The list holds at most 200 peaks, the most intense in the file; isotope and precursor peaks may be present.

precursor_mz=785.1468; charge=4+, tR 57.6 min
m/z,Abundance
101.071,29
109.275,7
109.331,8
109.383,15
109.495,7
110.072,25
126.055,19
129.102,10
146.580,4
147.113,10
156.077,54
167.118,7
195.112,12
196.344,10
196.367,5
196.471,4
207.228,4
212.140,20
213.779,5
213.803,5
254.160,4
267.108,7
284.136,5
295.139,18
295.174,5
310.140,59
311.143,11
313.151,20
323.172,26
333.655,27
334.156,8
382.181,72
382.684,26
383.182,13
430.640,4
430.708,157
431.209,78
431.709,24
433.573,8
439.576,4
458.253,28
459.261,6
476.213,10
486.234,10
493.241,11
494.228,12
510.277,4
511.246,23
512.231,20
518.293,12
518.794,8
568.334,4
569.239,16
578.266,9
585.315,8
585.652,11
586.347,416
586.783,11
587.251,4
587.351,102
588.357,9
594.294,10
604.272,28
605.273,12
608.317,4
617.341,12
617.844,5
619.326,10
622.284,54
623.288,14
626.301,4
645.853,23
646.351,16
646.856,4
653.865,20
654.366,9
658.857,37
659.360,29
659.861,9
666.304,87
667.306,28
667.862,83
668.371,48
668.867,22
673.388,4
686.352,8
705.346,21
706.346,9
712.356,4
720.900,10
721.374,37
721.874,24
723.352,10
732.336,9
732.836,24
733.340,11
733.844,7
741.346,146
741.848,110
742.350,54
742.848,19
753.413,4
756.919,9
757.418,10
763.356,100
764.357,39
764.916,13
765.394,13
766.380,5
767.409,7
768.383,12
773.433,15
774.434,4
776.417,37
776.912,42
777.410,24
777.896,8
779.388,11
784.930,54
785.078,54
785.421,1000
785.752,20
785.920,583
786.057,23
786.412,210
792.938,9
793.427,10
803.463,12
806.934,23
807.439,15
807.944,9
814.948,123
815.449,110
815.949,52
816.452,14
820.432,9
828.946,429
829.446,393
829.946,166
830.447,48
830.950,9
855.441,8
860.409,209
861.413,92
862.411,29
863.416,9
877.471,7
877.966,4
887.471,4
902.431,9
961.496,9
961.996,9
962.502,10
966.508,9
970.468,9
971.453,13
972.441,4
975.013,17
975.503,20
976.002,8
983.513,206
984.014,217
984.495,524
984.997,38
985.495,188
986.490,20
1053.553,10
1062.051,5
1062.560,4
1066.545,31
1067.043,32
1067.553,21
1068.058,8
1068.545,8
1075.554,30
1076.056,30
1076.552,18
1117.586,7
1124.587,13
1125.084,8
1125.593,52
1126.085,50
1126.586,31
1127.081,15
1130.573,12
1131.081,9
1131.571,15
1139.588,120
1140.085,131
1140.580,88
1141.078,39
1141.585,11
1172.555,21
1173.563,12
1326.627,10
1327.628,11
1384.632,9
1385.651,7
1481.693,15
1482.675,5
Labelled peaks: y1 (156.077), y2 (284.136), y4 (512.231), y6 (666.304), y6++ (333.655), y7 (763.356), y7++ (382.181), y8 (860.409), y8++ (430.708), y11 (1172.555), y11++ (586.783), y13 (1384.632), y14 (1481.693), y14++ (741.346), y17++ (902.431), b5 (568.334), b10++ (518.293), b12++ (617.341), b13++ (667.862), b15++ (764.916), b15+++ (510.277), b16++ (828.946), b17++ (877.471), b17+++ (585.315), b19++ (983.513), b21++ (1075.554), b22++ (1139.588), y2-NH3 (267.108), y11-NH3++ (578.266), y14-H2O++ (732.336), y14-NH3++ (732.836), y26-NH3++ (1327.628), b13-H2O++ (658.857), b21-H2O++ (1066.545), b22-H2O++ (1130.573), int(PP-CO) (167.118), int(PP) (195.112), int(RP) (254.160), int(PSQ-H2O) (295.139), int(PPD) (310.140), int(PSQ) (313.151), int(PPQ) (323.172), int(PPDPS) (494.228), int(PPDPSQ) (622.284), imm. Q (101.071), imm. H (110.072), int(PPD) M+1 (311.143), y6++ M+1 (334.156), y7++ M+1 (382.684), y7++ M+2 (383.182), y8++ M+1 (431.209), y8++ M+2 (431.709), b10++ M+1 (518.794), b17+++ M+1 (585.652), b12++ M+1 (617.844), int(PPDPSQ) M+1 (623.288), b13-H2O++ M+1 (659.360), b13-H2O++ M+2 (659.861), y6 M+1 (667.306), y14-NH3++ M+1 (733.340), y14-NH3++ M+2 (733.844), y14++ M+1 (741.848), y14++ M+2 (742.350), y14++ M+3 (742.848), y7 M+1 (764.357), b16++ M+1 (829.446), b16++ M+2 (829.946), b16++ M+3 (830.447), y8 M+1 (861.413), y8 M+2 (862.411), y8 M+3 (863.416), b17++ M+1 (877.966), b19++ M+1 (984.014), b21-H2O++ M+1 (1067.043), b21-H2O++ M+2 (1067.553), b21-H2O++ M+3 (1068.058), b21++ M+1 (1076.056), b21++ M+2 (1076.552), b22-H2O++ M+1 (1131.081), b22++ M+1 (1140.085), b22++ M+2 (1140.580), b22++ M+3 (1141.078), y11 M+1 (1173.563)
Call: GRRPTTPAPTPTTPPQPPDPSQPPPGPMQH
Estimated probability: 90%
Chemical formula: C137H213N41O42S; Calculated mass: 3136.5513 Da; Mass error: +2.2 ppm; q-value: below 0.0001; Protein's organism: Mus musculus; Measured neutral mass: 3136.558 Da; Order taken from the database: G1-T5, T6-T10, P11-T12, P18-D19, P20-S21, P25-G26, P27-M28

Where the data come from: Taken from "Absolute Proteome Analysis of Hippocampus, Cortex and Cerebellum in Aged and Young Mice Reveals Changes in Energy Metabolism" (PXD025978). This sample is of Mus musculus origin. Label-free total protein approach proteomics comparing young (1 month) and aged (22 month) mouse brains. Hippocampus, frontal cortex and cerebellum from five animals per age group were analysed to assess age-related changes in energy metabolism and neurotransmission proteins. Conditions of this sample: strain: C57BL/10J; extract: SDS lysate, MED FASP LysC and trypsin digest. The protein sample was treated with trypsin for digestion. Which instrument and fragmentation? Q Exactive HF and HCD.